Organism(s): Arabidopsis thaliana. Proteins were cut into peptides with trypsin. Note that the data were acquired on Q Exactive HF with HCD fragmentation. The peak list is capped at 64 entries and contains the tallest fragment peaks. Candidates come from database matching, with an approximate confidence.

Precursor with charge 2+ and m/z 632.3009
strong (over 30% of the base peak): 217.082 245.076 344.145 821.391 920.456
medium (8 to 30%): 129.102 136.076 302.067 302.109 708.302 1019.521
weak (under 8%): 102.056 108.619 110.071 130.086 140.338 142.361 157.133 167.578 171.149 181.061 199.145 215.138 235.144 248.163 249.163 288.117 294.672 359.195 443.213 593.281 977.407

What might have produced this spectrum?
DEVVIDTDETK (99%)

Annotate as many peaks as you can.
{"y(2) +TK": 248.163, "y(5) +TDE": 593.281, "y(6) +D": 708.302, "y(7) +I": 821.391, "y(8) +V": 920.456, "y(9) +V": 1019.521, "b(2) +DE": 245.076, "b(3) +V": 344.145, "b(4) +V": 443.213, "y(1)-H2O": 129.102, "y(1)-NH3": 130.086, "y(3)-H2O": 359.195, "a(2)": 217.082, "internal VV-CO": 171.149, "internal VV": 199.145, "immonium E": 102.056}

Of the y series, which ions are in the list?
y2, y5, y6, y7, y8 and y9.

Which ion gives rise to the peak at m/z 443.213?
What appears at m/z 443.213 is b(4), namely the first 4 residues (DEVV), charge 1+.